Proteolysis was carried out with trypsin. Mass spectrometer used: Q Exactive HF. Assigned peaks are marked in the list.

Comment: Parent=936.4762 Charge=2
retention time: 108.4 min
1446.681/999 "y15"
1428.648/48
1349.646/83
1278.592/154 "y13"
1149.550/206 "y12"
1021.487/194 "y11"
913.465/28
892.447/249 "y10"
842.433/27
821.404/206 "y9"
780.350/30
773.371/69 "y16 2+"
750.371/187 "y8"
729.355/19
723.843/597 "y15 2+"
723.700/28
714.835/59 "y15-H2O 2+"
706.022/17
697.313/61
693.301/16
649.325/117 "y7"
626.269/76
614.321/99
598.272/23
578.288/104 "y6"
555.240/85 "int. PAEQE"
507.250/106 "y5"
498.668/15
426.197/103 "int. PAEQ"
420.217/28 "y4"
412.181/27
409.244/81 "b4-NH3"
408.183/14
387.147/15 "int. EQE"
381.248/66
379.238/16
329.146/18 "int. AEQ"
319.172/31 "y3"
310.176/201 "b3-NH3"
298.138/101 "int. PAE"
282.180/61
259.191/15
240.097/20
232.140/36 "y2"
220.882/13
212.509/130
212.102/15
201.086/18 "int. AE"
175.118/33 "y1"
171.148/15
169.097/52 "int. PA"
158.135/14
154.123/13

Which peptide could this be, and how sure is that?
QVVVPAEQEAATAASTSGR (high)

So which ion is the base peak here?
The peak at m/z 1446.681 belongs to y15, i.e. the last 15 residues (PAEQEAATAASTSGR), charge 1+.

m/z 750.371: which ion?
m/z 750.371: y8, the last 8 residues (TAASTSGR), charge 1+.

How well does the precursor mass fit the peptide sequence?
The calculated m/z equals 936.4765; accordingly, the error equals -0.3 ppm.